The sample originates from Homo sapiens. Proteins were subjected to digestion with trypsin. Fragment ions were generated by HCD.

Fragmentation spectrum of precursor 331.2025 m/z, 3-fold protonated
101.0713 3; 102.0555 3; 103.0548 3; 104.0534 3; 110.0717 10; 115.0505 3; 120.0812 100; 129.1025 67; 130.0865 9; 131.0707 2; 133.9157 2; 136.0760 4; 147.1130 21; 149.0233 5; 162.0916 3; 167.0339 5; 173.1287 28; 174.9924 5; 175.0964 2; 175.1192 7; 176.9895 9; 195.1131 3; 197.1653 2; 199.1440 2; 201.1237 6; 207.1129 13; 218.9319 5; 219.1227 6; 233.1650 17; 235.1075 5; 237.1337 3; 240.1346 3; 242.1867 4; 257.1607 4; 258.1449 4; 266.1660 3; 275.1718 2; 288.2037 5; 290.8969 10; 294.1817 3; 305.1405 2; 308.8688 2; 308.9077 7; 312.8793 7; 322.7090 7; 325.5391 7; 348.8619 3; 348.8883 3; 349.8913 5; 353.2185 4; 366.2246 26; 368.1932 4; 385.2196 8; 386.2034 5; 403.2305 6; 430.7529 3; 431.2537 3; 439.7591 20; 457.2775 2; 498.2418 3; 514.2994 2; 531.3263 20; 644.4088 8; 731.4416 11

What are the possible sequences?
LFSLKQQK - 99%

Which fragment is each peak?
m/z 120.08: F immonium
m/z 129.10: y1-H2O
m/z 173.13: int(SL-CO)
m/z 366.22: y6^2+
m/z 147.11: y1
m/z 439.76: y7^2+
m/z 531.33: y4
m/z 233.17: a2
m/z 207.11: int(FS-CO)
m/z 731.44: y6
m/z 130.09: y1-NH3
m/z 644.41: y5
m/z 385.22: y3-H2O
m/z 322.71: y5^2+
m/z 403.23: y3
m/z 201.12: int(SL)
m/z 386.20: y3-NH3
m/z 235.11: int(FS)
m/z 242.19: int(LK)
m/z 258.14: y2-NH3
m/z 257.16: y2-H2O
m/z 266.17: y4^2+
m/z 430.75: y7-H2O^2+
m/z 101.07: Q immonium
m/z 275.17: y2
m/z 514.30: y4-NH3
m/z 457.28: int(SLKQ)

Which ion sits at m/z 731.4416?
What appears at m/z 731.4416 is y6, namely the last 6 residues (SLKQQK), charge 1+.

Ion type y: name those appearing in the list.
y1, y2, y3, y4, y5, y6 and y7.

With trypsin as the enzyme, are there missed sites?
Cleavage did not occur after K5; the total is 1.

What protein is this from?
NEDD8-conjugating enzyme Ubc12 (UBE2M, P61081), residues 4 to 11.